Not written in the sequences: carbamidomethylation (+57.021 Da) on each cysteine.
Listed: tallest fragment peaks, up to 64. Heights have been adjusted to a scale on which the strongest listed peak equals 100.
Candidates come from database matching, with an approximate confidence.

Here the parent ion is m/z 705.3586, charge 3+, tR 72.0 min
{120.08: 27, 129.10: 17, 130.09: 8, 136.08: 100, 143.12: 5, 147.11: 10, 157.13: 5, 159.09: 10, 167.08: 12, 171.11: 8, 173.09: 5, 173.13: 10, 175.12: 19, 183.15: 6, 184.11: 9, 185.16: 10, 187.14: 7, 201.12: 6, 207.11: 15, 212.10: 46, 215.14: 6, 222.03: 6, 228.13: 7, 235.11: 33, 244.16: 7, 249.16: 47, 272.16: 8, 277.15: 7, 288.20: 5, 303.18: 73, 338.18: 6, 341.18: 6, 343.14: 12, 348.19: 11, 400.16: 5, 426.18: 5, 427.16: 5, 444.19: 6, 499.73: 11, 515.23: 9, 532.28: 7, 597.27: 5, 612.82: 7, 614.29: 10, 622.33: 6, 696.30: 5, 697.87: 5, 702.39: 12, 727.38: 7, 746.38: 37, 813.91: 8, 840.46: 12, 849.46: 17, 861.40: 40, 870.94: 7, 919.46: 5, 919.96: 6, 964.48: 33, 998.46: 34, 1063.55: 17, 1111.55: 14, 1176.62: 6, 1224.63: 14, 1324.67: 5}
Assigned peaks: Imm-Y (136.08) | int(AV-CO) (143.12) | int(AV) (171.11) | int(TA) (173.09) | y1+ (175.12) | int(PN-CO) (184.11) | int(PN) (212.10) | a2+ (249.16) | int(TAV) (272.16) | b2+ (277.15) | y2+ (303.18) | int(PNM) (343.14) | int(PNMT) (444.19) | y8++ (499.73) | int(PNMTA) (515.23) | y10++ (612.82) | int(PNMTAV) (614.29) | y12++ (697.87) | y6+ (746.38) | y14++ (813.91) | y7+ (861.40) | y15++ (870.94) | y16++ (919.46) | y16++ M+1 (919.96) | y8+ (998.46) | y9+ (1111.55) | y10+ (1224.63)
Suggested sequence: LYPNMTAVLLHN(+0.98)SQLDQR 0.99
Modified residues: deamidation on N12
Chemical formula: C92H148N26O29S
Precursor error: -4.1 ppm
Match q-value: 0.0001
Protein: Polyribonucleotide nucleotidyltransferase 1, mitochondrial (Pnpt1, Q8K1R3)
Protein positions: 698-715
Precursor neutral mass: 2113.054 Da
Residues whose order the peaks leave open: L1-Y2, M5-T6, A7-V8, S13-D16

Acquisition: Taxon: Mus musculus. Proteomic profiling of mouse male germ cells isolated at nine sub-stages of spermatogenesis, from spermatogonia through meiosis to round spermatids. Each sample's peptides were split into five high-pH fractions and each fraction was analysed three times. Sample conditions: material: male germ cells; fraction: fraction 4. The peptides come from proteins digested with trypsin. MS2 spectra: HCD, acquired on Q Exactive HF.